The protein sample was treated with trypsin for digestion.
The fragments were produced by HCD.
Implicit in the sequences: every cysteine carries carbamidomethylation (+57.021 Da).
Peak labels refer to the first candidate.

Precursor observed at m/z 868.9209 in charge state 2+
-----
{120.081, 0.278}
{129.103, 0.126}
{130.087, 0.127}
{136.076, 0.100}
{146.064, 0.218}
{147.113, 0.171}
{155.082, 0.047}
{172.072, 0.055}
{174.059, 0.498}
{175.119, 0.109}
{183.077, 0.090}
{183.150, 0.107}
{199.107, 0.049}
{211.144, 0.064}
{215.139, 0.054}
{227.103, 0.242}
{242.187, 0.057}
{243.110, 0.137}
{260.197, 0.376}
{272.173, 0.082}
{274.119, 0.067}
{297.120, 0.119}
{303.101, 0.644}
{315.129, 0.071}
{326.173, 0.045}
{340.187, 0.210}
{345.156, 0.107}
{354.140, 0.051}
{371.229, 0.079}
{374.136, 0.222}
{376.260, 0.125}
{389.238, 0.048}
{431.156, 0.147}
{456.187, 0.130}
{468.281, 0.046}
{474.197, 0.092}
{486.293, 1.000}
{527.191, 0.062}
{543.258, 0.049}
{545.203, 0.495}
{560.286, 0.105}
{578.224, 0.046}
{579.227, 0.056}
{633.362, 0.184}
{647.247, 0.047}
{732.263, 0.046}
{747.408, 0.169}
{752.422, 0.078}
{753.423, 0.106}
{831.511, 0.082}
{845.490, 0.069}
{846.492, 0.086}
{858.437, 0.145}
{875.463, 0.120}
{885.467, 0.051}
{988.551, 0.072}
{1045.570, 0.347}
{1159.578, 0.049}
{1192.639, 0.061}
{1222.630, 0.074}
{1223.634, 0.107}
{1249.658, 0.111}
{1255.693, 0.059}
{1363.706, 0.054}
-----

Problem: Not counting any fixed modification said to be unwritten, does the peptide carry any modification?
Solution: Yes, record acetylation on the N-terminus.

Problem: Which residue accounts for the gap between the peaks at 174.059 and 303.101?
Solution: Gap: 129.042 | Match: glutamate (E) | Residue mass: 129.043

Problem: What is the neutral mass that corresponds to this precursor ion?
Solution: Applying (m/z − 1.00728) × 2 yields 1735.827 Da.

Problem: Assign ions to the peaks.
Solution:
ion	m/z
y1 +K	147.113
y2 +L	260.197
y3 +E	389.238
y4 +P	486.293
y5 +F	633.362
y6 +N	747.408
y7 +Q	875.463
y8 +L	988.551
y9 +G	1045.570
y10 +F	1192.639
y11 +G	1249.658
y12 +N	1363.706
b1 +(ac)-M	174.059
b2 +E	303.101
b3 +A	374.136
b5 +NG	545.203
y1-H2O	129.103
y1-NH3	130.087
y2-H2O	242.187
y3-H2O	371.229
y4-H2O	468.281
y7-NH3	858.437
b5-H2O	527.191
b7-NH3	732.263
a1	146.064
int NG	172.072
int PE-CO	199.107
int PE	227.103
int QN	243.110
int EAN-H2O	297.120
int EAN	315.129
int PEL	340.187
immonium F	120.081

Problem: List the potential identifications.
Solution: (ac)-MEANGFGLQNFPELK
Posterior probability: 0.99

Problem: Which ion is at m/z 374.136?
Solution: Ion b3 is the peak at m/z 374.136: the first 3 residues (MEA), charge 1+.